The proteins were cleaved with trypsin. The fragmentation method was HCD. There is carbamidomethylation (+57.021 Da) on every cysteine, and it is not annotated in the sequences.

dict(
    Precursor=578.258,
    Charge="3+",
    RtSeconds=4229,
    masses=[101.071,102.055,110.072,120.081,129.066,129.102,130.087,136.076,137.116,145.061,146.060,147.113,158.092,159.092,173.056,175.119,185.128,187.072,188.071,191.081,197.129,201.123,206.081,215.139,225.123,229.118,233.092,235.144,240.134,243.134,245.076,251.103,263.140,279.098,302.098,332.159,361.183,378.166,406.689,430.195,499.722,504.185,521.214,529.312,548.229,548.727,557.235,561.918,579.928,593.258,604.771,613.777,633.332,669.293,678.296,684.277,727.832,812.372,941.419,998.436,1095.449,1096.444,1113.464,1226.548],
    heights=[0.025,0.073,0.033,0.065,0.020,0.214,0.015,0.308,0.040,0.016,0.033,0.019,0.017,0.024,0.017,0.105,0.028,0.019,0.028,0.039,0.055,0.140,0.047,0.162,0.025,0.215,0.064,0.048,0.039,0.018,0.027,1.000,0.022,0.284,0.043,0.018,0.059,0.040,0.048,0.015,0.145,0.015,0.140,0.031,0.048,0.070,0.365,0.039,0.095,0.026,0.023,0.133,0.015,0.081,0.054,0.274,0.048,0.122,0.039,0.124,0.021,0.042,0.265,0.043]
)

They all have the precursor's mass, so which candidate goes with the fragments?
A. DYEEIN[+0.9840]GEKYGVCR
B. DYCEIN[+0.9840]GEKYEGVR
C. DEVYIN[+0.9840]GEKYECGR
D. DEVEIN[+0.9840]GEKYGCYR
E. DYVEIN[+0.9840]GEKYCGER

E. Count of matched b and y ions: 3 for A, 3 for B, 13 for C, 2 for D and 17 for E.

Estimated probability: 0.99
Annotated peaks: 102.055 Imm-E; 136.076 Imm-Y; 145.061 internal N[+0.9840]G-CO; 158.092 y1-NH3; 173.056 internal N[+0.9840]G; 175.119 y1; 187.072 internal GE; 201.123 internal VE-CO; 215.139 internal EI-CO; 225.123 internal EI-H2O; 229.118 internal VE; 235.144 internal YV-CO; 243.134 internal EI; 251.103 a2; 263.140 internal YV; 279.098 b2; 302.098 internal N[+0.9840]GE; 361.183 y3; 378.166 b3; 406.689 y6++; 430.195 internal N[+0.9840]GEK; 499.722 y8++; 504.185 y4-NH3; 521.214 y4; 548.229 y9-H2O++; 548.727 y9-NH3++; 557.235 y9++; 604.771 y10-H2O++; 613.777 y10++; 669.293 y11-H2O++; 678.296 y11++; 684.277 y5; 727.832 y12++; 812.372 y6; 941.419 y7; 998.436 y8; 1095.449 y9-H2O; 1096.444 y9-NH3; 1113.464 y9; 1226.548 y10